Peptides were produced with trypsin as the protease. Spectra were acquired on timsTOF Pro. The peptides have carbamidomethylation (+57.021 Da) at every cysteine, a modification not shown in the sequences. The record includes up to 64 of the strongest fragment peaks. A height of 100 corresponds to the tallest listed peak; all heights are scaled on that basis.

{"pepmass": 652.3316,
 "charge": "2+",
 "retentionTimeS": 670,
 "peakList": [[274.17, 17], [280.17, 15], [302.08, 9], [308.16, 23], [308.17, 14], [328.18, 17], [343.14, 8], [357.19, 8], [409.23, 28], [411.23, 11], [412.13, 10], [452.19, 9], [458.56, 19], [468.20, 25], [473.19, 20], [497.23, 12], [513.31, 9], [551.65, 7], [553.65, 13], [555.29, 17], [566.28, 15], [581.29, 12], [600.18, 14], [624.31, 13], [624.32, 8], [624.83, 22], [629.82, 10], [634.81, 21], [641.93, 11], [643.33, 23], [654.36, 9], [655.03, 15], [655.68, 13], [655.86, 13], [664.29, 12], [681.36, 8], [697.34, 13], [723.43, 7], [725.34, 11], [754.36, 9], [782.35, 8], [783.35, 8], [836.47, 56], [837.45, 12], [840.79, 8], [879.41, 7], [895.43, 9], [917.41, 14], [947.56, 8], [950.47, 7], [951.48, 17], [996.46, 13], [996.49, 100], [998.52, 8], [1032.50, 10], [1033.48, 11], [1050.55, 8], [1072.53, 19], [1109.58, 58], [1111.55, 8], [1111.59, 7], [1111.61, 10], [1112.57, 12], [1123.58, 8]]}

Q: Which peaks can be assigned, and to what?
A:
- y3, 409.23
- y8, 836.47
- y9, 996.49
- y10, 1109.58
- y10++, 555.29
- b3, 308.16
- b4, 468.20
- b8, 782.35
- b9, 895.43
- b10, 1032.50
- a3, 280.17
- a8, 754.36
- parent-H2O++, 643.33

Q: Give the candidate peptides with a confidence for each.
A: GHICGGSLIHPR (almost certain)

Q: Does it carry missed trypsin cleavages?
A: None were missed.

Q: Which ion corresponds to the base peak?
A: Identity of m/z 996.49: y9 - the last 9 residues (CGGSLIHPR), charge 1+.

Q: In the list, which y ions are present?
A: y3, y8, y9 and y10.